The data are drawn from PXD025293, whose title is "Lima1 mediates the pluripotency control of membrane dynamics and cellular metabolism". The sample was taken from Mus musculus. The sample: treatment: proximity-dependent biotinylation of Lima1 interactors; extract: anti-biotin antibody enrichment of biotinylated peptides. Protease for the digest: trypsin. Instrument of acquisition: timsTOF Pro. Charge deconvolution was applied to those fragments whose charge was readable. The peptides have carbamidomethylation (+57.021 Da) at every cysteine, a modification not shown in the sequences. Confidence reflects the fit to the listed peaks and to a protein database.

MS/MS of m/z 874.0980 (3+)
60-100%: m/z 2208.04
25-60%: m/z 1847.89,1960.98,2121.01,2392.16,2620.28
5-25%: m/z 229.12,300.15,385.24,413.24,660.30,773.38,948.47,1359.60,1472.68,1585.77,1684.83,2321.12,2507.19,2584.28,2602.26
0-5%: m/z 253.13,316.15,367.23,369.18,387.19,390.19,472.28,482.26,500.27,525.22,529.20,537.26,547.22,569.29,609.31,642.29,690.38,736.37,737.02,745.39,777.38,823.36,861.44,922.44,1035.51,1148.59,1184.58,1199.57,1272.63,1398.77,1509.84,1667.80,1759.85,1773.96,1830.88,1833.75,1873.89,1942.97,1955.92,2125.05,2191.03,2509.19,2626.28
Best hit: IDALSCLYVILCNHSPQVFHPH
P(correct): 99%
Lower-ranked matches: none
Modified residues: only the fixed ones | Formula: C118H178N32O32S2 | Intensity explained: 89% | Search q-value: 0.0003 | Taxon: Mus musculus | Order not fixed by the main ion series: N13-H14, P16-V18, P21-H22
Annotated peaks: b2+ (229.12), y2+ (253.13), b3+ (300.15), a4+ (385.24), internal DALS (387.19), y3+ (390.19), b4+ (413.24), a5+ (472.28), b5-H2O+ (482.26), b5+ (500.27), internal LCNH (525.22), y4+ (537.26), internal PQVFH (609.31), b6-H2O+ (642.29), b6+ (660.30), a7+ (745.39), b7+ (773.38), y7+ (861.44), y8+ (948.47), b9+ (1035.51), b10+ (1148.59), b20++ (1184.58), y10+ (1199.57), y11+ (1359.60), y12+ (1472.68), y13+ (1585.77), y14-NH3+ (1667.80), y14+ (1684.83), b15+ (1759.85), y15-NH3+ (1830.88), y15+ (1847.89), y16-H2O+ (1942.97), y16+ (1960.98), y17+ (2121.01), y18-NH3+ (2191.03), y18+ (2208.04), y19+ (2321.12), y20+ (2392.16), y21+ (2507.19), parent+ (2620.28)